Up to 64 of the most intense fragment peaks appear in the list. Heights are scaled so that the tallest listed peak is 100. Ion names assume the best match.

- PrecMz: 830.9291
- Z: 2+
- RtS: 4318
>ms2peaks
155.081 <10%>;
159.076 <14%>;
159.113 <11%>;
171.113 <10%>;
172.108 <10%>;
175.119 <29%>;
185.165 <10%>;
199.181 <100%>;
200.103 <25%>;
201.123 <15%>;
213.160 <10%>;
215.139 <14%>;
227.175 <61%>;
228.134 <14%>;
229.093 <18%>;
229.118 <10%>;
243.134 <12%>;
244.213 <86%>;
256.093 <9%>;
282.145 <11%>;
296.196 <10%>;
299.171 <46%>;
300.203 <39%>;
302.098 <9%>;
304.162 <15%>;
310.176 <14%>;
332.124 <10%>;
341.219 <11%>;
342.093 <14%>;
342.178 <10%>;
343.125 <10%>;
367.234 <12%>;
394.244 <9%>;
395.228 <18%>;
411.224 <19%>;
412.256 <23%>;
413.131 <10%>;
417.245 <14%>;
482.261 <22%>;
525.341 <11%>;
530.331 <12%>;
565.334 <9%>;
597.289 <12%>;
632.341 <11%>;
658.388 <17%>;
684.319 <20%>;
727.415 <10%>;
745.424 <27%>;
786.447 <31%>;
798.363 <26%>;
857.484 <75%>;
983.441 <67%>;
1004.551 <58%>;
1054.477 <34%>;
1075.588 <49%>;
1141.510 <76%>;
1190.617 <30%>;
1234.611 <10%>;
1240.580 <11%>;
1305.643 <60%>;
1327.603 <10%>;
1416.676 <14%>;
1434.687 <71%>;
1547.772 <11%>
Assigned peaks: 175.119 y1 +R; 304.162 y2 +E; 417.245 y3 +I; 530.331 y4 +L; 658.388 y5 +Q; 786.447 y6 +Q; 857.484 y7 +A; 1004.551 y8 +F; 1075.588 y9 +A; 1190.617 y10 +D; 1305.643 y11 +D; 1434.687 y12 +E; 1547.772 y13 +L; 227.175 b2 +IL; 1416.676 y12-18; 199.181 a2; 215.139 int LE-28; 243.134 int LE; 302.098 int DDA
Match: ILEDDAFAQQLIER (0.99)
Modifications: none
Elemental formula: C73H117N19O25
Explained intensity: 44%
Bonds covered: 13 of 13
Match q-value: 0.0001
Source protein: Glycosyltransferase, putative (EHI_085980, C4M353)
Position in protein: 384-397
Protein's organism: Entamoeba histolytica
Residues the ladder does not order: none
Apparently also in the isolation window: QAVIIGYFSDASVSAGQNSDATYK, 3+, precursor 831.40. Ions: 200.103 b2; 299.171 b3; 310.176 y2; 411.224 y3; 412.256 b4; 482.261 y4; 525.341 b5; 597.289 y5; 684.319 y6; 745.424 b7; 798.363 y7; 983.441 y9; 1054.477 y10; 1141.510 y11; 1240.580 y12

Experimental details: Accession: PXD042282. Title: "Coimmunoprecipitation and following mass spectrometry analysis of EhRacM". The sample material stems from Entamoeba histolytica HM-1:IMSS. Conditions of this sample: strain: HM-1:IMSS; material: trophozoites; genotype: empty vector (pEhEx-HA mock); treatment: DSP crosslinking; medium: BIS medium; extract: anti-HA co-immunoprecipitation eluate. Peptides were generated by digestion with trypsin. Measured on Orbitrap Fusion Lumos.